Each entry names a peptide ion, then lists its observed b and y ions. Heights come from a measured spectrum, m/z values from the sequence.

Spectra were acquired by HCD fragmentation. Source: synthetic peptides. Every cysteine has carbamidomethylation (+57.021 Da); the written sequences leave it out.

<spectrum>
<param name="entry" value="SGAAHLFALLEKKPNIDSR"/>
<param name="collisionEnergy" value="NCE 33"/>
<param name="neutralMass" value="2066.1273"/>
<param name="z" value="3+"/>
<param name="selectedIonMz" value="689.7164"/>
<mz>145.061 175.119 216.098 262.151 415.230 424.194 537.278 684.346 701.358 755.383 765.936 822.478 829.453 868.468 891.007 903.499 957.548 981.552 1086.590 1110.594 1199.674</mz>
<intensity>7 30 14 63 7 18 17 16 100 20 9 15 20 27 6 15 12 9 9 9 7</intensity>
<assignment>"b2" "y1" "b3" "y2" "y7(2+)" "b5" "b6" "b7" "y6" "b8" "y13(2+)" "y14(2+)" "y7" "b9" "y15(2+)" "b17(2+)" "y8" "b10" "y9" "b11" "y10"</assignment>
</spectrum>

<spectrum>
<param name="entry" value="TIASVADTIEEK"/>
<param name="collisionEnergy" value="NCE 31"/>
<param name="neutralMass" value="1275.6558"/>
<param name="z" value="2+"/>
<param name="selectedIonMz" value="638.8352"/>
<mz>147.113 215.139 276.155 286.176 373.208 405.198 518.282 619.330 658.341 734.357 805.394 904.462 991.494 1062.531</mz>
<intensity>25 88 8 20 9 11 7 13 4 17 45 25 33 100</intensity>
<assignment>"y1" "b2" "y2" "b3" "b4" "y3" "y4" "y5" "b7" "y6" "y7" "y8" "y9" "y10"</assignment>
</spectrum>

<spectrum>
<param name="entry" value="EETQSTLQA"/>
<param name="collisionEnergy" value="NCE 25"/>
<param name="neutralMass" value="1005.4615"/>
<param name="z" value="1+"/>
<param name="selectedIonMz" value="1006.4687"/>
<mz>218.114 259.092 331.198 360.140 432.245 488.199 519.277 575.231 676.278 748.384 789.362 917.421</mz>
<intensity>25 16 15 14 15 39 24 40 37 15 100 56</intensity>
<assignment>"y2" "b2" "y3" "b3" "y4" "b4" "y5" "b5" "b6" "y7" "b7" "b8"</assignment>
</spectrum>

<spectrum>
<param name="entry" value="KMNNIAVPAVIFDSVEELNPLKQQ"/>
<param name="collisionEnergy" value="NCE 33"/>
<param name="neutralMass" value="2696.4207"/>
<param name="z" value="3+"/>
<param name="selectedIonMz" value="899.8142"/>
<mz>147.076 275.135 374.186 386.213 403.230 434.739 470.258 488.229 516.314 519.792 576.334 601.313 613.367 649.868 672.350 707.382 727.410 750.898 771.418 800.432 830.433 840.494 864.953 868.471 929.474 939.508 969.536 1038.576 1098.579 1151.661 1197.647 1276.183 1284.679 1298.729 1413.756</mz>
<intensity>48 36 2 12 46 6 9 2 4 19 15 16 72 5 20 4 23 10 100 3 3 7 3 5 2 24 6 54 11 29 2 3 3 4 2</intensity>
<assignment>"y1" "y2" "b3" "b7(2+)" "y3" "b8(2+)" "b9(2+)" "b4" "y4" "b10(2+)" "b11(2+)" "b5" "y5" "b12(2+)" "b6" "b13(2+)" "y6" "b14(2+)" "b7" "b15(2+)" "y14(2+)" "y7" "b16(2+)" "b8" "b17(2+)" "b9" "y8" "b10" "y9" "b11" "y10" "b23(2+)" "y11" "b12" "b13"</assignment>
</spectrum>

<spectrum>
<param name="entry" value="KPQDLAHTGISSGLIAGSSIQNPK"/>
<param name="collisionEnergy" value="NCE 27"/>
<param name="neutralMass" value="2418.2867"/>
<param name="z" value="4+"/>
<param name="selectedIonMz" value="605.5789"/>
<mz>147.113 226.155 244.166 343.695 358.208 387.211 415.722 446.238 451.241 469.241 469.253 486.267 506.947 507.783 530.626 531.291 549.634 574.807 599.351 618.323 646.833 653.362 686.383 689.367 703.375 759.917 773.415 790.421 795.436 823.947 830.437 867.463 901.474</mz>
<intensity>2 1 4 1 5 2 1 1 3 2 2 10 2 1 3 5 2 2 8 1 36 3 12 16 100 32 12 1 8 5 35 2 19</intensity>
<assignment>"y1" "b2" "y2" "y6(2+)" "y3" "y7(2+)" "y8(2+)" "b8(2+)" "y9(2+)" "b4" "b14(3+)" "y4" "b15(3+)" "y10(2+)" "b16(3+)" "b10(2+)" "b17(3+)" "b11(2+)" "y5" "b12(2+)" "b13(2+)" "b6" "y6" "y21(3+)" "b14(2+)" "b15(2+)" "y7" "b7" "b16(2+)" "b17(2+)" "y8" "b18(2+)" "y9"</assignment>
</spectrum>

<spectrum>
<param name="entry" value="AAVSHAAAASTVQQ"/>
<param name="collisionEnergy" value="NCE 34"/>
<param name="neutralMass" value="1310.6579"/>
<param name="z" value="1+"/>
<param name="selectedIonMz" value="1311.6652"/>
<mz>143.081 147.076 242.150 275.135 329.182 466.241 537.278 562.283 608.315 679.352 750.389 837.421 938.469 983.490 1037.537 1165.596</mz>
<intensity>1 1 3 6 3 46 100 2 87 79 55 16 6 3 8 6</intensity>
<assignment>"b2" "y1" "b3" "y2" "b4" "b5" "b6" "y5" "b7" "b8" "b9" "b10" "b11" "y10" "b12" "b13"</assignment>
</spectrum>

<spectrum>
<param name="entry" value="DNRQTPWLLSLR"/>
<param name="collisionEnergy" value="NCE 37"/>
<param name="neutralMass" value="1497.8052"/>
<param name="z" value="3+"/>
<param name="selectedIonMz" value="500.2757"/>
<mz>175.119 230.077 244.663 257.622 288.203 308.146 356.672 375.235 386.178 442.771 449.712 488.319 506.254 514.237 601.403 615.284 635.375 712.337 787.482 884.535 898.417 1011.501</mz>
<intensity>28 1 1 2 6 4 5 44 11 2 2 100 2 13 75 38 1 2 26 16 20 4</intensity>
<assignment>"y1" "b2" "y4(2+)" "b4(2+)" "y2" "b5(2+)" "b6(2+)" "y3" "b3" "y7(2+)" "b7(2+)" "y4" "b8(2+)" "b4" "y5" "b5" "y10(2+)" "b6" "y6" "y7" "b7" "b8"</assignment>
</spectrum>

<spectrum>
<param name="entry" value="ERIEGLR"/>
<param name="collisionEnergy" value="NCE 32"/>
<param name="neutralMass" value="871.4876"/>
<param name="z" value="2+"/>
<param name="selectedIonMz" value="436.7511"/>
<mz>175.119 286.151 288.203 293.153 294.179 345.224 372.230 399.235 474.267 528.278 585.299 587.351 698.383</mz>
<intensity>68 14 8 1 3 48 100 3 41 19 33 57 28</intensity>
<assignment>"y1" "b2" "y2" "b5(2+)" "y5(2+)" "y3" "y6(2+)" "b3" "y4" "b4" "b5" "y5" "b6"</assignment>
</spectrum>

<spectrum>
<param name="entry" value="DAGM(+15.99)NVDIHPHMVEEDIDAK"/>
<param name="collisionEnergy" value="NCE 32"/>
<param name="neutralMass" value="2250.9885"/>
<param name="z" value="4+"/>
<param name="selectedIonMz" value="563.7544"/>
<mz>147.113 187.071 218.150 244.093 333.177 391.128 446.261 459.724 505.171 511.917 561.288 583.282 593.774 602.264 604.240 621.297 642.300 670.308 689.315 690.330 710.830 717.319 719.266 767.372 819.373 824.885 846.361 874.420 903.875 918.441 931.441 960.417 969.409 1049.482 1066.462 1186.541 1203.521 1283.594</mz>
<intensity>43 62 100 22 34 7 30 4 4 9 21 4 15 14 6 3 47 5 7 33 12 6 8 17 41 59 4 21 3 22 43 3 5 18 12 11 8 37</intensity>
<assignment>"y1" "b2" "y2" "b3" "y3" "b4" "y4" "y8(2+)" "b5" "y13(3+)" "y5" "y15(3+)" "y10(2+)" "b11(2+)" "b6" "y16(3+)" "y11(2+)" "y17(3+)" "y18(3+)" "y6" "y12(2+)" "b13(2+)" "b7" "y13(2+)" "y7" "y14(2+)" "b15(2+)" "y15(2+)" "b16(2+)" "y8" "y16(2+)" "b17(2+)" "b9" "y9" "b10" "y10" "b11" "y11"</assignment>
</spectrum>

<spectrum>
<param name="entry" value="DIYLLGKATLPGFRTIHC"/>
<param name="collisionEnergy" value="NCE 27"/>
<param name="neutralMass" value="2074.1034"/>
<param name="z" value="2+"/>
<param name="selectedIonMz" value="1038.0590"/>
<mz>179.048 229.118 316.107 392.182 505.266 530.239 618.350 675.371 686.340 700.877 729.388 785.930 803.466 833.409 842.472 874.503 880.509 890.430 924.003 949.038 975.551 980.545 987.483 1088.635 1100.567 1201.615 1272.652 1400.747 1457.768 1570.852 1760.010</mz>
<intensity>9 8 23 55 63 2 19 8 6 8 22 19 3 3 16 19 4 4 18 55 9 17 100 18 16 37 50 10 42 15 8</intensity>
<assignment>"y1" "b2" "y2" "b3" "b4" "y4" "b5" "b6" "y5" "y12(2+)" "y13(2+)" "y14(2+)" "b7" "y6" "y15(2+)" "b8" "b16(2+)" "y7" "y16(2+)" "b17(2+)" "b9" "y17(2+)" "y8" "b10" "y9" "y10" "y11" "y12" "y13" "y14" "b16"</assignment>
</spectrum>

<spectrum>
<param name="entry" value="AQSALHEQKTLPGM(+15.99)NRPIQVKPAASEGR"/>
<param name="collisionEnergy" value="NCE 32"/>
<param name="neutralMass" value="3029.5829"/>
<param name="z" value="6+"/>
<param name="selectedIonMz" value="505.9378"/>
<mz>175.119 200.103 224.611 232.140 260.130 287.135 344.175 358.172 361.183 408.222 448.215 457.756 497.259 519.252 547.783 557.298 576.305 590.289 604.325 608.656 626.854 646.351 680.034 687.342 815.437 863.954 912.481</mz>
<intensity>4 29 2 22 1 3 68 1 8 8 25 2 5 28 3 4 12 24 3 73 3 6 3 100 4 2 7</intensity>
<assignment>"y1" "b2" "y4(2+)" "y2" "y5(2+)" "b3" "y7(2+)" "b4" "y3" "y8(2+)" "y4" "y9(2+)" "b9(2+)" "y5" "b10(2+)" "y15(3+)" "y16(3+)" "y6" "b11(2+)" "y17(3+)" "y12(2+)" "y18(3+)" "y19(3+)" "y7" "y8" "y16(2+)" "y17(2+)"</assignment>
</spectrum>

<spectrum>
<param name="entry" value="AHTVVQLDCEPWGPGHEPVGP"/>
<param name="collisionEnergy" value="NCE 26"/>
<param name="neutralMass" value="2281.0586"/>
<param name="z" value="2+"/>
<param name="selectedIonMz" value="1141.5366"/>
<mz>209.103 310.151 369.213 409.219 508.288 636.346 749.430 846.410 864.457 957.434 1055.494 1129.542 1153.531 1436.663 1533.643 1646.727 1774.785</mz>
<intensity>32 33 43 36 47 34 33 30 33 25 100 48 30 24 27 28 24</intensity>
<assignment>"b2" "b3" "y4" "b4" "b5" "b6" "b7" "y9" "b8" "b17(2+)" "b19(2+)" "y11" "b10" "b12" "y14" "y15" "y16"</assignment>
</spectrum>

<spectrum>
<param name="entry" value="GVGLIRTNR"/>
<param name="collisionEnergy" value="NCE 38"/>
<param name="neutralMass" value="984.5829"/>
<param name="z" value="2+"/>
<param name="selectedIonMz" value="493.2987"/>
<mz>157.097 175.119 214.119 273.659 289.162 327.203 330.201 386.743 390.210 406.243 415.254 440.287 464.788 546.311 596.388 659.395 697.436 772.479 811.478 829.500</mz>
<intensity>72 100 97 5 14 26 8 9 61 2 33 9 14 5 13 7 6 2 45 67</intensity>
<assignment>"b2" "y1" "b3" "y4(2+)" "y2" "b4" "y5(2+)" "y6(2+)" "y3" "b8(2+)" "y7(2+)" "b5" "y8(2+)" "y4" "b6" "y5" "b7" "y6" "b8" "y7"</assignment>
</spectrum>

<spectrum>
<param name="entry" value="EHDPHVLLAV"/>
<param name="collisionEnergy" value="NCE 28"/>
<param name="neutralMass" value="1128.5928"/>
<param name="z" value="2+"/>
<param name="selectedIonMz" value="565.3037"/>
<mz>118.086 189.123 267.109 302.207 308.627 358.162 382.136 414.704 415.292 471.246 500.782 506.764 616.247 651.419 715.316 748.472 828.400 863.499 941.484 1012.521</mz>
<intensity>13 26 14 8 15 57 20 100 1 69 3 37 18 2 23 11 27 6 15 10</intensity>
<assignment>"y1" "y2" "b2" "y3" "b5(2+)" "b6(2+)" "b3" "b7(2+)" "y4" "b8(2+)" "y9(2+)" "b9(2+)" "b5" "y6" "b6" "y7" "b7" "y8" "b8" "b9"</assignment>
</spectrum>